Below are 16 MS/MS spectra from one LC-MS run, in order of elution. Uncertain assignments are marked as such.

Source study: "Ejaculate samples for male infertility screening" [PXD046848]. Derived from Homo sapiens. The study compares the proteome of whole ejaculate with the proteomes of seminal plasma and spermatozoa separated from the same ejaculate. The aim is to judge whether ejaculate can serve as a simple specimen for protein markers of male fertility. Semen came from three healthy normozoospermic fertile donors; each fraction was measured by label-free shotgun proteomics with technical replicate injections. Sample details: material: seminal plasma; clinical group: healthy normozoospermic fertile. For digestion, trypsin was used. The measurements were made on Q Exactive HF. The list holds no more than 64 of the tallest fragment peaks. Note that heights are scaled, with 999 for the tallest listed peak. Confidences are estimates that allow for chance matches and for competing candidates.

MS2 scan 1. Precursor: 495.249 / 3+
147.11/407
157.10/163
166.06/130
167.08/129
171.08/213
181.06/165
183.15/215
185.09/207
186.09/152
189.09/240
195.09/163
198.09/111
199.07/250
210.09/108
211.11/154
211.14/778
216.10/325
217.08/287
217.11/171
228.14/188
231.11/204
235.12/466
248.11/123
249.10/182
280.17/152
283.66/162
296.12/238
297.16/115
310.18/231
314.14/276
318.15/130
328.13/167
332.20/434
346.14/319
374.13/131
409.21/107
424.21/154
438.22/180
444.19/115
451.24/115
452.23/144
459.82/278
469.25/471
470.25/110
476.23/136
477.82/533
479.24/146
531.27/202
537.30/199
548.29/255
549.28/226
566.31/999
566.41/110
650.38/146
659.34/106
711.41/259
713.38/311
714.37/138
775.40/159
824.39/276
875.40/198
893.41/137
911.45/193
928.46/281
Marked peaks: y1 +K 147.11, y3 +GQ 332.20, y4 +H 469.25, y5 +P 566.31, y5^2 283.66, y6 +F 713.38, y8 +SQ 928.46, b2 +LP 211.14, b4 +SE[-18.0106] 409.21, y4-H2O 451.24, y4-NH3 452.23, y5-NH3 549.28, y7-NH3 824.39, y8-NH3 911.45, b3-H2O 280.17, a2 183.15, internal-PSE[-18.0106] 296.12
Peptide: LPSE[-18.0106]FSQFPHGQK
Match confidence: 0.50
Other possibilities: LPS[-18.0106]EFSQFPHGQK [0.30]; LPSEFS[-18.0106]QFPHGQK [0.05]
Measured neutral mass: 1482.725 Da

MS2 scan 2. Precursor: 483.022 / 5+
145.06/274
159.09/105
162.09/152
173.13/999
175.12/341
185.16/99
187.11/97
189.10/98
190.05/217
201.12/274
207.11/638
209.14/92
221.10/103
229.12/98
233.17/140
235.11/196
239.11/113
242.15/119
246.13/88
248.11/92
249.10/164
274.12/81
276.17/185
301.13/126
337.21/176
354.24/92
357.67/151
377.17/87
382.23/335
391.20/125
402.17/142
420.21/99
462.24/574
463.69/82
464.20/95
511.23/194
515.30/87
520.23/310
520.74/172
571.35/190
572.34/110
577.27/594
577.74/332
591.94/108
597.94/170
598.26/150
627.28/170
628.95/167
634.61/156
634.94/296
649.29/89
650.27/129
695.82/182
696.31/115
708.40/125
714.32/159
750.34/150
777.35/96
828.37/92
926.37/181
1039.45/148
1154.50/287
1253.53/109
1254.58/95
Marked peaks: y1 +R 175.12, y2 +T 276.17, y3 +W 462.24, y4 +D 577.27, y5 +H 714.32, y5^2 357.67, y7 +N[-17.0265]D 926.37, y7^2 463.69, y8 +I 1039.45, y8^2 520.23, y9 +D 1154.50, y9^2 577.74, y10^2 +V 627.28, y11^2 +H 695.82, y12^2 +Y 777.35, y14^3 +HT 597.94, b2 +GS 145.06, y5-H2O 696.31, y8-H2O^2 511.23, b3-H2O 274.12, W immonium 159.09, y7^2 iso1 464.20
Peptide: GSFSIQHTYHVDIN[-17.0265]DHDWTR
Match confidence: 0.75
Other possibilities: none close
Measured neutral mass: 2410.074 Da

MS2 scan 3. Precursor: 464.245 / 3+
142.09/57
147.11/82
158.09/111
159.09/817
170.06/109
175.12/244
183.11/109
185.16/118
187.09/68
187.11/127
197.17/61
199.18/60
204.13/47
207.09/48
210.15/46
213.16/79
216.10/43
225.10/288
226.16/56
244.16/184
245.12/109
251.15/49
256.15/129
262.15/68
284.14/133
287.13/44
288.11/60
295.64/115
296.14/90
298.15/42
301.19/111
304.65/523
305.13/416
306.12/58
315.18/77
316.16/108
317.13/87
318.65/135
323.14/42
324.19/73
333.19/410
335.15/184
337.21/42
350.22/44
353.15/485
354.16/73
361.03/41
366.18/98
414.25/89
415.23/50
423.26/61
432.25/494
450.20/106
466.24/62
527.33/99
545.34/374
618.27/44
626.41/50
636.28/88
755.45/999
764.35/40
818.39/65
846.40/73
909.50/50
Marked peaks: y1 +R 175.12, y2 +S 262.15, y3 +A 333.19, y4 +V 432.25, y5 +L 545.34, y7 +Q[-17.0265]V 755.45, b2 +HS 225.10, b3 +Q 353.15, b4 +P 450.20, b5 +W 636.28, b5^2 318.65, y1-NH3 158.09, y2-NH3 245.12, y3-H2O 315.18, y3-NH3 316.16, y4-H2O 414.25, y4-NH3 415.23, y5-H2O 527.33, y6-H2O 626.41, b2-H2O 207.09, b3-H2O 335.15, b5-H2O 618.27, internal-VL-CO 185.16, internal-VL 213.16, internal-SQ 216.10, internal-PW-CO 256.15, internal-PW 284.14, internal-Q[-17.0265]VL 324.19, internal-Q[-17.0265]VLV 423.26, W immonium 159.09
Peptide: HSQPWQ[-17.0265]VLVASR
Match confidence: 0.65
Other possibilities: none close
Measured neutral mass: 1389.713 Da

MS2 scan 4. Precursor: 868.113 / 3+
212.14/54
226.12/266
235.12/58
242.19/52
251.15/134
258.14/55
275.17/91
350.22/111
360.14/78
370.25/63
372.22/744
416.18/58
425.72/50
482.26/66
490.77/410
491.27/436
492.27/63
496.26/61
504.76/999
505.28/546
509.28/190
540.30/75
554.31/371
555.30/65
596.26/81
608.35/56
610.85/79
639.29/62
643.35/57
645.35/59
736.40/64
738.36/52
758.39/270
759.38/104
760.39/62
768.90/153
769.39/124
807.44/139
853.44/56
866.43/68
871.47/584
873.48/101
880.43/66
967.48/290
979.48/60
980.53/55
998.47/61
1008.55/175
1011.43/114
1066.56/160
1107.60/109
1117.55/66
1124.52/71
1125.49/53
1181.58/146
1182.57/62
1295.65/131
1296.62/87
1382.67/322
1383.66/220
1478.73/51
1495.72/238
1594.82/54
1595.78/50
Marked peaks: y2 +QK 275.17, y3 +P 372.22, y4 +H 509.28, y5 +V 608.35, y6 +Q 736.40, y7 +A 807.44, y8 +C[+57.0215] 967.48, y9 +V 1066.56, y10 +D 1181.58, y12 +SN 1382.67, y13 +I 1495.72, y14 +V 1594.82, y15^2 +H 866.43, b2 +KL 242.19, b3 +Q 370.25, b5 +C[+71.0371]V 643.35, b6 +D 758.39, b7 +L 871.47, b8 +H 1008.55, b8^2 504.76, b9 +V 1107.60, b9^2 554.31, b10^2 +I 610.85, b13^2 +SND 768.90, y2-NH3 258.14, y4-H2O 491.27, y13-NH3 1478.73, b7-H2O 853.44, b8-NH3^2 496.26, b11-H2O^2 645.35, b13-NH3^2 760.39, a8 980.53, internal-PQ 226.12, internal-HP 235.12, internal-LH 251.15, internal-C[+57.0215]AQ 360.14, internal-SNDV 416.18
Peptide: KLQC[+71.0371]VDLHVISNDVC[+57.0215]AQVHPQK
Match confidence: 0.70
Other possibilities: none close
Measured neutral mass: 2601.317 Da

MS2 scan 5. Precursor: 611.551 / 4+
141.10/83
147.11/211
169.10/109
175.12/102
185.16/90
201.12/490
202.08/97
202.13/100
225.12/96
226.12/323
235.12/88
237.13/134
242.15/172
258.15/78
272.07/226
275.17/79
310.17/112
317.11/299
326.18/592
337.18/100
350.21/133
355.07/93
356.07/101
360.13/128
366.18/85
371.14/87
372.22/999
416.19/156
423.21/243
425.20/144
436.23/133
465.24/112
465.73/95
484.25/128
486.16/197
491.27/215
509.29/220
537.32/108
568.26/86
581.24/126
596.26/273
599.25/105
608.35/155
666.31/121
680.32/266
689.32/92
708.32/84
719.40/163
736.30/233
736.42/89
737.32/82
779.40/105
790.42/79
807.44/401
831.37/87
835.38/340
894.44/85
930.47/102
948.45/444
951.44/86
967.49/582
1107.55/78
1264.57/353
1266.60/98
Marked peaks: y1 +K 147.11, y2 +Q 275.17, y3 +P 372.22, y4 +H 509.29, y5 +V 608.35, y7 +AQ 807.44, y8 +C[+57.0215] 967.49, y8^2 484.25, b2 +LQ[-17.0265] 225.12, b5 +C[+57.0215]VD 599.25, b7^2 +LH 425.20, b8 +V 948.45, b12^2 689.32, y2-NH3 258.15, y7-NH3 790.42, b5-H2O 581.24, b7-H2O 831.37, b7-H2O^2 416.19, b8-H2O^2 465.73, b12-H2O^2 680.32, internal-IS 201.12, internal-SN 202.08, internal-PQ 226.12, internal-HP 235.12, internal-HV 237.13, internal-Q[-17.0265]C[+57.0215] 272.07, internal-SND 317.11, internal-LHV 350.21, internal-C[+57.0215]AQ 360.13, internal-DLH 366.18, internal-Q[-17.0265]C[+57.0215]V 371.14, internal-AQVH 436.23, internal-VDLH 465.24, internal-Q[-17.0265]C[+57.0215]VD 486.16
Peptide: LQ[-17.0265]C[+57.0215]VDLHVISNDVC[+57.0215]AQVHPQK
Match confidence: 0.25
Other possibilities: LQC[+57.0215]VDLHVISN[-17.0265]DVC[+57.0215]AQVHPQK [0.20]
Measured neutral mass: 2442.175 Da

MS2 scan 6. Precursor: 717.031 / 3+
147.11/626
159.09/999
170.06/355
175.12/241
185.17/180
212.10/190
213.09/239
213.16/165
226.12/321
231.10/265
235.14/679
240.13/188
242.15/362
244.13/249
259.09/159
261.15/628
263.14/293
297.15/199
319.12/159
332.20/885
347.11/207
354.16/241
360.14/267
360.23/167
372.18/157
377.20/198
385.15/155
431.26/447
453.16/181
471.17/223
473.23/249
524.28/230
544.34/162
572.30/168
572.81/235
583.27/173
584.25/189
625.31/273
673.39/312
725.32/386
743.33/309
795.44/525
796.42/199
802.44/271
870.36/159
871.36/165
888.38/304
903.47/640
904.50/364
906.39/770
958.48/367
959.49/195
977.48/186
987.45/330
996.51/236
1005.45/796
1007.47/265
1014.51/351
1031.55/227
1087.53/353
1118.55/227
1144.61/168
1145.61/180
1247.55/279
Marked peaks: y1 +K 147.11, y2 +N 261.15, y3 +A 332.20, y4 +V 431.26, y5 +L 544.34, y6 +E 673.39, y7 +E 802.44, y8 +T 903.47, y9 +Q 1031.55, y10 +L 1144.61, y10^2 572.81, b8 743.33, b8^2 372.18, b9 +Y 906.39, b10 +V 1005.45, b11 +L 1118.55, y2-NH3 244.13, y9-NH3 1014.51, b2-NH3 240.13, b3-NH3 297.15, b8-H2O 725.32, b9-H2O 888.38, b10-H2O 987.45, internal-TE-H2O 213.09, internal-VL 213.16, internal-TE 231.10, internal-YV-CO 235.14, internal-LQ 242.15, internal-EE 259.09, internal-YV 263.14, y10 iso1 1145.61
Peptide: KQGGSQ[-17.0265]SSYVLQTEELVANK
Match confidence: 0.45
Other possibilities: KQ[-17.0265]GGSQSSYVLQTEELVANK [0.25]
Measured neutral mass: 2148.071 Da

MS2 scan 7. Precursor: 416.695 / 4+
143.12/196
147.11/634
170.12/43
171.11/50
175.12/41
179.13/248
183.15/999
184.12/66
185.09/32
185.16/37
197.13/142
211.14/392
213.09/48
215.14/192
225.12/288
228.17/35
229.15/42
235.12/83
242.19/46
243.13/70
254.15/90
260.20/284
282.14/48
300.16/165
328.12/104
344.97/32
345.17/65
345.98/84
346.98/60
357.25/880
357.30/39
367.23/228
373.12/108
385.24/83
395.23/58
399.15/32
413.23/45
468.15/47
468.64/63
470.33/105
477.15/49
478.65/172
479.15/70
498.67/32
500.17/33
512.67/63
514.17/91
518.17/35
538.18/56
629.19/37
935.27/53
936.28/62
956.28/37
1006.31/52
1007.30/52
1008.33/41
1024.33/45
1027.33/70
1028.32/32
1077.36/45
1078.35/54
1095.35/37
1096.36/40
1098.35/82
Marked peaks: y1 +K 147.11, y2 +I 260.20, y3 +P 357.25, y3^2 179.13, y4 +I 470.33, b2 +EL 243.13, b3 +G 300.16, b4 +I 413.23, b9 1024.33, b10 +A 1095.35, y2-H2O 242.19, b2-H2O 225.12, b3-H2O 282.14, b4-H2O 395.23, b8-H2O 935.27, b9-H2O 1006.31, b10-H2O 1077.36, a2 215.14, a4 385.24, internal-LG-CO 143.12, internal-LG 171.11, internal-IP-CO 183.15, internal-IP 211.14, b9-H2O iso1 1007.30, b10 iso1 1096.36
Peptide: ELGIC[+57.0215]PDDAAVIPIK plus an iron(III) ion in place of three protons (+52.911 Da), site not determined
Match confidence: 0.90
Other possibilities: none close
Measured neutral mass: 1662.751 Da

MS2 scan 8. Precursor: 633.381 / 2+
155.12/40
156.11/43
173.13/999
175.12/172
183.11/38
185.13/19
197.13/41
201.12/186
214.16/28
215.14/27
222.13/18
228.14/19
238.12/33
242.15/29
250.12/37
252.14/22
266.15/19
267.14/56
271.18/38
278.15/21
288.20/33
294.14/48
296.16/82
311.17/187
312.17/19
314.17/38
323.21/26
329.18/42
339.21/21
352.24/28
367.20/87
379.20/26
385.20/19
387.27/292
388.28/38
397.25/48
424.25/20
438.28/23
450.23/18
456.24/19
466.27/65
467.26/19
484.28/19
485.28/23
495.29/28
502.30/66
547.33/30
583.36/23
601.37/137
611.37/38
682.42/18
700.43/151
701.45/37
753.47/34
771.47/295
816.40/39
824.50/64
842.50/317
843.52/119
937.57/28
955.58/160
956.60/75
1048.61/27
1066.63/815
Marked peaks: y1 +R 175.12, y2 +I 288.20, y3 +V 387.27, y4 +D 502.30, y5 +V 601.37, y6 +V 700.43, y7 +A 771.47, y8 +A 842.50, y9 +I 955.58, b2 +T[-18.0106]V 183.11, b3 +Q 311.17, b4 +I 424.25, b5 +A 495.29, y2-NH3 271.18, y4-H2O 484.28, y4-NH3 485.28, y5-H2O 583.36, y6-H2O 682.42, y7-H2O 753.47, y8-H2O 824.50, y9-H2O 937.57, y10-NH3 1066.63, b3-NH3 294.14, a2 155.12, internal-IA 185.13, internal-QI-CO 214.16, internal-QI 242.15, internal-VVD 314.17
Peptide: T[-18.0106]VQIAAVVDVIR
Match confidence: 0.45
Other possibilities: none close
Measured neutral mass: 1264.747 Da

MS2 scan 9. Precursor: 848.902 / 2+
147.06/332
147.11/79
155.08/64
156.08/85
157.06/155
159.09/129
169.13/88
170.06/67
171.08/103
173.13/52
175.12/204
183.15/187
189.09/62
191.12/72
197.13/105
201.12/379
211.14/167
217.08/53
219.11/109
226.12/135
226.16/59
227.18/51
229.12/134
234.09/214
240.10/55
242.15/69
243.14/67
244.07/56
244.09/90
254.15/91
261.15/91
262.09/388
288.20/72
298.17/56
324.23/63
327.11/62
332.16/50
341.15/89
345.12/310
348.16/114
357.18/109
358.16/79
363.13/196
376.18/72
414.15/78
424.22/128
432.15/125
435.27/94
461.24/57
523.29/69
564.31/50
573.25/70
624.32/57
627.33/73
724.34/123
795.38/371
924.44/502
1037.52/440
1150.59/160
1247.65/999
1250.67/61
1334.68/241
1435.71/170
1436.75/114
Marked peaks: y1 +R 175.12, y2 +L 288.20, y3 +F 435.27, y4 +E 564.31, y5 +C[+57.0215] 724.34, y6 +A 795.38, y7 +E 924.44, y8 +L 1037.52, y9 +L 1150.59, y10 +P 1247.65, y10^2 624.32, y11 +S 1334.68, y12 +T 1435.71, b2 +C[+71.0371]S 262.09, b3 +T 363.13, b2-H2O 244.07, b3-H2O 345.12, b4-H2O 432.15, a1 147.06, a2 234.09, internal-ST-H2O 171.08, internal-PL-CO 183.15, internal-ST 189.09, internal-PL 211.14, internal-LL 227.18, internal-LE 243.14, internal-SPL 298.17, internal-PLL 324.23
Peptide: C[+71.0371]STSPLLEAC[+57.0215]EFLR
Match confidence: 0.70
Other possibilities: none close
Measured neutral mass: 1695.789 Da

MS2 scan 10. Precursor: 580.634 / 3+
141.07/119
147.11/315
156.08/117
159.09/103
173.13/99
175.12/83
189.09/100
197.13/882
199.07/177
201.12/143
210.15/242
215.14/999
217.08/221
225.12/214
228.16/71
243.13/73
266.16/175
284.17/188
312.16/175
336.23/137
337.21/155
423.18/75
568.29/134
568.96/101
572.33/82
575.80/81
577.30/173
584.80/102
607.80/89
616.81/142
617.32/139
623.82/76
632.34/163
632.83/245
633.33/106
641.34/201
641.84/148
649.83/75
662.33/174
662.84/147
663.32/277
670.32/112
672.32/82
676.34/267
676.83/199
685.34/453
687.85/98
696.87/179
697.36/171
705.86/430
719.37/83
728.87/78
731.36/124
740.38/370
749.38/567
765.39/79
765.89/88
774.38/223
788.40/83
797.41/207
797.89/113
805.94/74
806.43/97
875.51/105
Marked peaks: no ion series assigned
Peptide: no peptide assigned
Measured neutral mass: 1738.880 Da

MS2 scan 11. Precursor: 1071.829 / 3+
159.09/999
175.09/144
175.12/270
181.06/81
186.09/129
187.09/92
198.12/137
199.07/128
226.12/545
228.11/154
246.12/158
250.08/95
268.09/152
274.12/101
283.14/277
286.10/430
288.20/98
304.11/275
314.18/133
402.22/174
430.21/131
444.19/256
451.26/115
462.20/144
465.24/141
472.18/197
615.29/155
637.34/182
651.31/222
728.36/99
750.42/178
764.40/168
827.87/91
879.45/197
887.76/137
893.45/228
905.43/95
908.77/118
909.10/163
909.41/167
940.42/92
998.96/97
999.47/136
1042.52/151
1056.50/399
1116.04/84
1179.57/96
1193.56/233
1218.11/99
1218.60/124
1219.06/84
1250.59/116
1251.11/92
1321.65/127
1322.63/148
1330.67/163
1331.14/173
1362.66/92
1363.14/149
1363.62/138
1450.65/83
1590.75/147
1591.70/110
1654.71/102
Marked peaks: y1 +R 175.12, y2 +I 288.20, y3 +Y 451.26, y5 +GE 637.34, y6 +L 750.42, y7 +E 879.45, y8 +Y 1042.52, y9 +H 1179.57, y13^2 827.87, y16^2 +TQL 998.96, y23^2 1362.66, b3 +ESS 304.11, y13-CH4SO 1590.75, b2-H2O 199.07, b3-H2O 286.10, b4-H2O 472.18, internal-PQG 283.14, internal-PQGF 430.21, internal-PQGFGQ 615.29, W immonium 159.09, y16^2 iso1 999.47
Peptide: ESSWPQGFGQLTQLGM[+15.9949]E[+14.0157]QHYELGEYIR
Match confidence: 0.30
Other possibilities: none close
Measured neutral mass: 3212.465 Da

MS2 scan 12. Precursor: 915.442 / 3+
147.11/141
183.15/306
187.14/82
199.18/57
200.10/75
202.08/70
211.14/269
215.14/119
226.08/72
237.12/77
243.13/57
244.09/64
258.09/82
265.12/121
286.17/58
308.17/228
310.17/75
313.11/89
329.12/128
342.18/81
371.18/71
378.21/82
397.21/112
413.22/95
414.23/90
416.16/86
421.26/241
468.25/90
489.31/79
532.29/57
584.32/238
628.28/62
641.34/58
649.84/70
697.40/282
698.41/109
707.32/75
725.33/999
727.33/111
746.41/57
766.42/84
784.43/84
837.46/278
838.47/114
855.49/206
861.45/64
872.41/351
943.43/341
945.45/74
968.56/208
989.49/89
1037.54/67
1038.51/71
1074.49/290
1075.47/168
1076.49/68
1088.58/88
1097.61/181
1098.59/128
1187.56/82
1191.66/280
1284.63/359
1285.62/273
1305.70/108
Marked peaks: y1 +K 147.11, y2 +Y 310.17, y3 +S 397.21, y4 +A 468.25, y5 +C[+57.0215] 628.28, y6 +P 725.33, y7 +F 872.41, y8 +A 943.43, y9 +M 1074.49, y10 +L 1187.56, y11 +P 1284.63, b3 +AVH 308.17, b4 +L 421.26, b5 +Y 584.32, b6 +I 697.40, b7 +S 784.43, b8 +A 855.49, b9 +L 968.56, b10 +E 1097.61, b12^2 +NS 649.84, y6-H2O 707.32, b7-H2O 766.42, b8-H2O 837.46, internal-PL-CO 183.15, internal-NS 202.08, internal-PL 211.14, internal-EN-H2O 226.08, internal-EN 244.09, internal-C[+57.0215]P 258.09, internal-PLM 342.18, internal-C[+57.0215]PL 371.18, internal-PC[+57.0215]AS 416.16
Peptide: AVHLYISALENSC[+57.0215]PLMAFPC[+57.0215]ASYK as its M+2 isotope
Match confidence: 0.98
Other possibilities: none close
Bond coverage: 20 of 23; Measured neutral mass: 2743.304 Da (M+2 peak); Residues whose order the peaks leave open: A1-H3, N11-S12

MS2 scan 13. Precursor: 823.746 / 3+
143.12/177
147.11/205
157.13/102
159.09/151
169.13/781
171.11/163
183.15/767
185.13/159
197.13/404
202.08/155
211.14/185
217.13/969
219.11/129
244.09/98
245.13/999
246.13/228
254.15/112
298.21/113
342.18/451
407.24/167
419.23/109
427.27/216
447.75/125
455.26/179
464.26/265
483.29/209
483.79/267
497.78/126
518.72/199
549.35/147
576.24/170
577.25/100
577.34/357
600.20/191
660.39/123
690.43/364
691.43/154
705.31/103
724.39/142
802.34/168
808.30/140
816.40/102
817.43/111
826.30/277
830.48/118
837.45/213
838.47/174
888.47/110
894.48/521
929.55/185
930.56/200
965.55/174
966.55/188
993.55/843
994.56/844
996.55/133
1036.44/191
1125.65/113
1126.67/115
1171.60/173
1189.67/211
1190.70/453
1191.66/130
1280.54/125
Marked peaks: y1 +K 147.11, y5 600.20, y7 +PE 826.30, y9 +PI 1036.44, y9^2 518.72, y11 +PF 1280.54, b2 +AV 171.11, b4 +VH 407.24, b5 +G 464.26, b6 +I 577.34, b7 +L 690.43, b8 +M[+15.9949] 837.45, b8^2 419.23, b9 +G 894.48, b9^2 447.75, b10 +V 993.55, b12 +PV 1189.67, y7-H2O 808.30, b10-CH4SO 929.55, a2 143.12, a6 549.35, internal-GVP 254.15, b10-CH4SO iso1 930.56, b10 iso1 994.56
Peptide: AVVHGILM[+15.9949]GVPVPFPIPEPDGC[+57.0215]K and an aluminium ion in place of three protons (+23.958 Da), position not fixed by the fragments
Match confidence: 0.90
Other possibilities: none close
Measured neutral mass: 2468.216 Da

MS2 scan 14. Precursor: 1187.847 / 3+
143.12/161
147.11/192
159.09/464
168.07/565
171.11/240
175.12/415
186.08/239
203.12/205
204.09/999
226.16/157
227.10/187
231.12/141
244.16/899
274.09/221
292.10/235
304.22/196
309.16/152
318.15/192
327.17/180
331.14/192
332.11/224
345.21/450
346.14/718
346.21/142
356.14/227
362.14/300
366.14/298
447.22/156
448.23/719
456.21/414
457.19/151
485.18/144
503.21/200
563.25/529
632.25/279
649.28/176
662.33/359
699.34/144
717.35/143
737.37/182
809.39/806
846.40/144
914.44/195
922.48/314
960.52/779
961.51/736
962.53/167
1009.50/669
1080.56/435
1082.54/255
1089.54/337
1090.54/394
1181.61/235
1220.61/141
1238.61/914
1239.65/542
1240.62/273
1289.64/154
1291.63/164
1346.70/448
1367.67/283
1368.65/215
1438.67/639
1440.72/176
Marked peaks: y1 +R 175.12, y3 +SW 448.23, y4 +D 563.25, y5 +V 662.33, y6 +F 809.39, y7 +L 922.48, y8 +S 1009.50, y9 +A 1080.56, y10 +T 1181.61, y11 +G 1238.61, y12 +E 1367.67, y13 +A 1438.67, b2 +GL 171.11, b3 +C[+57.0215] 331.14, b6 +GNF 649.28, y11-H2O 1220.61, b5-NH3 485.18, b6-NH3 632.25, a2 143.12, internal-SM[+15.9949]G 292.10, internal-M[+15.9949]GI 318.15, W immonium 159.09
Peptide: GLC[+57.0215]GNFN[+0.9840]GDTTDDFTTSM[+15.9949]GIAEGTASLFVDSWR as its M+2 isotope
Match confidence: 0.80
Other possibilities: GLC[+57.0215]GNFNGDTTDDFTTSM[+15.9949]GIAEGTASLFVDSWR as its M+3 isotope [0.05]
Measured neutral mass: 3560.519 Da (M+2 peak)

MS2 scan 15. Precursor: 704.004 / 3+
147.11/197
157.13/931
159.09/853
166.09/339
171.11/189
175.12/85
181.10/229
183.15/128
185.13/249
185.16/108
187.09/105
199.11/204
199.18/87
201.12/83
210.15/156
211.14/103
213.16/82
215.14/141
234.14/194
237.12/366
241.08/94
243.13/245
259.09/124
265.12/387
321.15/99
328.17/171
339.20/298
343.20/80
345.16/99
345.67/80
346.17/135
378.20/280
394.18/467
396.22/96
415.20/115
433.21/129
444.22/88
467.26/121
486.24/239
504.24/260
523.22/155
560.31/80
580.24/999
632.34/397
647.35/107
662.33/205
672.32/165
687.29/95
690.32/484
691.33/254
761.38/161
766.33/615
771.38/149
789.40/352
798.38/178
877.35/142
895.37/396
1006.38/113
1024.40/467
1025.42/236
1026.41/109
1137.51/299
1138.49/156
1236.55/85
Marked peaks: y1 +K 147.11, y2 +S 234.14, y3 +C[+57.0215] 394.18, y4 +E 523.22, y5 +G 580.24, y6 +W 766.33, y7 +E 895.37, y8 +E 1024.40, y9 +I 1137.51, y10 +V 1236.55, b2 +AI 185.13, y7-H2O 877.35, y8-H2O 1006.38, a2 157.13, internal-PT-CO 171.11, internal-PT-H2O 181.10, internal-IP-CO 183.15, internal-VI-CO 185.16, internal-PT 199.11, internal-IP 211.14, internal-VI 213.16, internal-EE-H2O 241.08, internal-EE 259.09, internal-SAW 345.16, internal-PTFS 433.21, internal-SAWV 444.22, W immonium 159.09
Peptide: AIPTFSAWVIEEWGEC[+57.0215]SK
Match confidence: 0.99
Other possibilities: none close
Bond coverage: 11 of 17; Measured neutral mass: 2108.990 Da; Residues whose order the peaks leave open: A1-I2, P3-W8

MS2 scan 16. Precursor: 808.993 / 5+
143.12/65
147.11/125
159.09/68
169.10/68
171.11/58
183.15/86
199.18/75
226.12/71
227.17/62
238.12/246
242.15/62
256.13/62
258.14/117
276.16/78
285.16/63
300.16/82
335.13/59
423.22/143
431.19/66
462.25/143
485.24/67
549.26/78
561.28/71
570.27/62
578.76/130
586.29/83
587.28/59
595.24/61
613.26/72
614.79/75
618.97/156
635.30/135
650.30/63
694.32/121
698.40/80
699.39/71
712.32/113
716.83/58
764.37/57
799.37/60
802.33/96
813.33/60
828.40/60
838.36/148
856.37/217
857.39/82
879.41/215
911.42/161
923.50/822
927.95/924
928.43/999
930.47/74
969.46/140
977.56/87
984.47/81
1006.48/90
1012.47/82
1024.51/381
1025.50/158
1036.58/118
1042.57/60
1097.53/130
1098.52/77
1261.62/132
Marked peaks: y1 +K 147.11, y2 +E 276.16, y3 +F 423.22, y4 +Y 586.29, y6 +EL 828.40, y14^2 879.41, y15^2 +P 927.95, y15^3 618.97, y16^2 +L 984.47, b6 613.26, b7 +V 712.32, b8 +S 799.37, b9 +G 856.37, b10 +L 969.46, b10^2 485.24, b11 +Q 1097.53, b11^2 549.26, b12^2 +M 614.79, b13^2 +A 650.30, b15^2 +LD 764.37, y2-H2O 258.14, b6-H2O 595.24, b7-H2O 694.32, b9-H2O 838.36, internal-NGL 285.16, internal-ALD 300.16
Peptide: SAHDTTVSGLQMALDVYNGLLPPYASC[+57.0215]HLTELYFEK
Match confidence: 0.90
Other possibilities: none close
Bond coverage: 17 of 35; Measured neutral mass: 4039.929 Da; Residues whose order the peaks leave open: S1-T6, L14-D15, V16-L20, P23-T30, E31-L32